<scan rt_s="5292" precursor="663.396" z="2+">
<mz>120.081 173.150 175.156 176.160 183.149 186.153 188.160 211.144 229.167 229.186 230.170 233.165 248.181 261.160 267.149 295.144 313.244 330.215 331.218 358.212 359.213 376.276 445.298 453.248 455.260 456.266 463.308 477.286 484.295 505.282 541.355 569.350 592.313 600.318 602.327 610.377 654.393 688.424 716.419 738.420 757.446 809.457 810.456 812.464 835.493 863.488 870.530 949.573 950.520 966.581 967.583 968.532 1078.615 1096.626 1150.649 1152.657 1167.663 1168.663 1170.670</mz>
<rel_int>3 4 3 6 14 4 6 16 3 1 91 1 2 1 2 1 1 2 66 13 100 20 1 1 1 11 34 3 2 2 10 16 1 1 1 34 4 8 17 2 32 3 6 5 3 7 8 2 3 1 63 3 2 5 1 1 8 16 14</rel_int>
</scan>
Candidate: [TMT6plex]-EPLFFSK[TMT6plex]
Certainty: secure, 99%
Also possible: none
Modified residues: a TMT 6/10/11-plex tag on the N-terminus and a TMT 6/10/11-plex tag on K7 | Chemical formula: C59[13C]8H102N10[15N]2O15 | Share of listed intensity explained: 85% | Backbone bonds with an ion: 6 of 6 | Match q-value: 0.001 | Protein match: GH23390p (Dmel\CG6028, Q95SI7) | Species: Drosophila melanogaster | Observed mass: 1324.777 Da
Marked peaks: 120.081 (imm F); 183.149 (int. PL-CO); 211.144 (int. PL); 230.170 (intact tag); 233.165 (int. LF-CO); 261.160 (int. LF); 267.149 (int. FF-CO); 295.144 (int. FF); 331.218 (a1); 358.212 (int. PLF); 359.213 (b1); 376.276 (y1); 445.298 (y2-H2O); 456.266 (b2); 463.308 (y2); 484.295 (y6(2+)); 505.282 (int. PLFF); 541.355 (a3); 569.350 (b3); 592.313 (int. PLFFS); 610.377 (y3); 654.393 (precursor-H2O(2+)); 688.424 (a4); 716.419 (b4); 757.446 (y4); 835.493 (a5); 863.488 (b5); 870.530 (y5); 949.573 (y6-H2O); 950.520 (b6); 967.583 (y6)

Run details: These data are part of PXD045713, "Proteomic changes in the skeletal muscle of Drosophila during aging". This sample is of Drosophila melanogaster origin. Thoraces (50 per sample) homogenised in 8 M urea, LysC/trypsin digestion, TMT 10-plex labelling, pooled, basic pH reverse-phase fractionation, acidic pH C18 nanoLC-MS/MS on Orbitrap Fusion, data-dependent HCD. Sample details: run type: fraction series; strain: w1118; material: thorax (skeletal muscle), male; mixed conditions: age 1 week and 8 weeks; fraction: 3. Proteins were cut into peptides with trypsin. Which instrument and fragmentation? Orbitrap Fusion and HCD.